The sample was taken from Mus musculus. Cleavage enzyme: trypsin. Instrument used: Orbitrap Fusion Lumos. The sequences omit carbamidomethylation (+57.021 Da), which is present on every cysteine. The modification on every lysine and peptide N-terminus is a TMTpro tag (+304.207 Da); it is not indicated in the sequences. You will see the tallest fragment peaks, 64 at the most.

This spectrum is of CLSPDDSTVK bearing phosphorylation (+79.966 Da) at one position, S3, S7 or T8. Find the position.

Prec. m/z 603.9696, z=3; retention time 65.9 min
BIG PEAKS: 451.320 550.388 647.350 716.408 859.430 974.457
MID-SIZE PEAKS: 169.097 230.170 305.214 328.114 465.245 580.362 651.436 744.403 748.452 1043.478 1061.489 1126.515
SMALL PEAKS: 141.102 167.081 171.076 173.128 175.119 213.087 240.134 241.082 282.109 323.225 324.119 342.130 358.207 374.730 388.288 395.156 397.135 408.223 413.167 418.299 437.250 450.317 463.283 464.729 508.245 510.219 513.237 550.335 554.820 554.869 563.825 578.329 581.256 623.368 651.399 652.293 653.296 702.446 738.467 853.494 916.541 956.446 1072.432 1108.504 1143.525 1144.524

The peptide is CLS(+79.97)PDDSTVK, with the modification on S3. The fragment evidence, y4 at 738.467, y5 at 853.494 and b6 at 1072.432, agrees with S3 but not with S7. The site that agrees with y3 at 651.436, y4 at 738.467 and y5 at 853.494 is S3 and not T8.

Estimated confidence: secure
Peak assignments: 213.087 -> int PD | 305.214 -> cleaved tag | 328.114 -> int PDD | 437.250 -> a1 | 451.320 -> y1 | 465.245 -> b1 | 550.335 -> a2 | 550.388 -> y2 | 578.329 -> b2 | 647.350 -> b3-H3PO4 | 651.436 -> y3 | 738.467 -> y4 | 744.403 -> b4-H3PO4 | 853.494 -> y5 | 859.430 -> b5-H3PO4 | 974.457 -> b6-H3PO4 | 1061.489 -> b7-H3PO4 | 1072.432 -> b6